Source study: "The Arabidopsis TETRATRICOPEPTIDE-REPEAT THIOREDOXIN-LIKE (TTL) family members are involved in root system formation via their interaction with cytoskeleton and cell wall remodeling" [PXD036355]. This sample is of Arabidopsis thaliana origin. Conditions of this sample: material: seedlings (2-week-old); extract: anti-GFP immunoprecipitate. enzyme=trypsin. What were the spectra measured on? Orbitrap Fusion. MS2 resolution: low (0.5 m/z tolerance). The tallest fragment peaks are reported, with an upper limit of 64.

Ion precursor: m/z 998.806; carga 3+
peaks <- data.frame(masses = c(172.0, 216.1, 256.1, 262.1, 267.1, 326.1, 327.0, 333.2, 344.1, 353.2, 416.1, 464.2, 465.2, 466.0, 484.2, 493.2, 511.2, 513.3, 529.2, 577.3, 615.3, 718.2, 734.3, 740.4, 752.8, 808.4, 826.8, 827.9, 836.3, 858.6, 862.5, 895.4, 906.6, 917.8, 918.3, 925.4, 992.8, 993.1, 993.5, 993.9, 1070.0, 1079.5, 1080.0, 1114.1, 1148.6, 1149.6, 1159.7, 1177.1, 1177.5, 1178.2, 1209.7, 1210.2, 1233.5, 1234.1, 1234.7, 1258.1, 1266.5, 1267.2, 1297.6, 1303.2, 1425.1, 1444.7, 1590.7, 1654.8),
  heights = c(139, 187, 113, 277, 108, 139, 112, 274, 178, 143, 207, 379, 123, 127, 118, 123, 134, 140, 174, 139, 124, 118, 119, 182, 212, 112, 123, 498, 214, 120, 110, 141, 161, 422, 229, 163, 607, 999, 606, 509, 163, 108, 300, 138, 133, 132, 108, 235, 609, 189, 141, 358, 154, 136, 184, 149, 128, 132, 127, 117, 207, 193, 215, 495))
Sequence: EDGNILGHKLEYNYNSH(+57.02)NVYIMADK (40%); else EDGNILGHKLE(+57.02)YNYNSHNVYIMADK (15%); else EDGNILGHK(+57.02)LEYNYNSHNVYIMADK (5%)
Observed mass: 2993.396 Da
Explained peaks under the best match: y_2 262.1 | y_3 333.2 | b_4 416.1 | y_4 464.2 | y_4 13C 465.2 | b_5-18 511.2 | b_5 529.2 | y_5 577.3 | y_6 740.4 | a_8 808.4 | b_8 836.3 | y_14^2+ 895.4 | y_23^3+ 917.8 | parent-18^3+ 993.1 | y_17^2+ 1080.0 | y_18^2+ 1148.6 | y_19^2+ 1177.5 | b_20^2+ 1209.7 | y_20^2+ 1233.5 | y_10 1234.7 | b_21^2+ 1266.5